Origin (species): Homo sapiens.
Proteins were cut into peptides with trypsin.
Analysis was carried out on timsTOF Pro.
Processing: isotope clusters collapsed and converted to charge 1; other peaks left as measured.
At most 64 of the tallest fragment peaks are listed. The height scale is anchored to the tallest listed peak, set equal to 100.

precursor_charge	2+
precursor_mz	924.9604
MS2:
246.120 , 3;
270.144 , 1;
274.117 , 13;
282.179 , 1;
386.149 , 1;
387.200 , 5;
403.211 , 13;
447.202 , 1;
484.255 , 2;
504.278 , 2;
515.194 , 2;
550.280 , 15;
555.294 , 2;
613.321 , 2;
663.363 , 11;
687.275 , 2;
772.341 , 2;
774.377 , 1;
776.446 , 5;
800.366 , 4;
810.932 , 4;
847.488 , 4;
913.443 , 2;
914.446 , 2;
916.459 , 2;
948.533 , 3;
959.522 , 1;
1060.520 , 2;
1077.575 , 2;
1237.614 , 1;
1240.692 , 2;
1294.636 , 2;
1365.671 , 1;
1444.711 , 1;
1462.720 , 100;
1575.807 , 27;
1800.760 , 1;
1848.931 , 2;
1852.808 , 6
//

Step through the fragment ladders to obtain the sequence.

Charge 2+ and m/z 924.9604 put the neutral mass of the precursor at 1847.906 Da.

Reading the y ions from the C-terminus, with water plus a proton (19.018) as the start:
y(n) 403.211: +384.193 = an unread stretch
y(n) 550.280: +147.069 = F
y(n) 663.363: +113.083 = L/I
y(n) 776.446: +113.083 = L/I
y(n) 847.488: +71.042 = A
y(n) 948.533: +101.045 = T
y(n) 1077.575: +129.042 = E
y(n) 1237.614: +160.039 = C(+57.02)
y(n) 1294.636: +57.022 = G
y(n) 1365.671: +71.035 = A
y(n) 1462.720: +97.049 = P
y(n) 1575.807: +113.087 = L/I
Subtracting the last y ion from MH+: 273.11 = a gap, perhaps C(+57.02) + L/I, or S + W

b ladder as read from the N-terminus, with a proton (1.007) as the base:
b2 274.117: +273.110 = a gap, perhaps C(+57.02) + L/I, or S + W
b3 387.200: +113.083 = L/I
b4 484.255: +97.055 = P
b5 555.294: +71.039 = A
b7 772.341: +217.047 = a gap, perhaps C(+57.02) + G

Partial sequence: [gap 273.110]LPAGC(+57.02)ETALLF[gap 384.193]. Leu and Ile weigh the same, so both are written L.

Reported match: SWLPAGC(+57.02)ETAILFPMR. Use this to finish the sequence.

273.110 Da is SW, whose residues add up to 273.111.
384.193 Da is PMR, whose residues add up to 384.194.
Whole peptide: calculated 1847.906 Da, measured 1847.906.

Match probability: 0.99
Assigned peaks: 246.120 a2, 274.117 b2, 282.179 int. LPA, 386.149 int. PAGC(+57.02), 387.200 b3, 403.211 y3, 484.255 b4, 515.194 int. PAGC(+57.02)E, 550.280 y4, 555.294 b5, 663.363 y5, 772.341 b7, 776.446 y6, 847.488 y7, 916.459 precursor-NH3²⁺, 948.533 y8, 1077.575 y9, 1237.614 y10, 1294.636 y11, 1365.671 y12, 1444.711 y13-H2O, 1462.720 y13, 1575.807 y14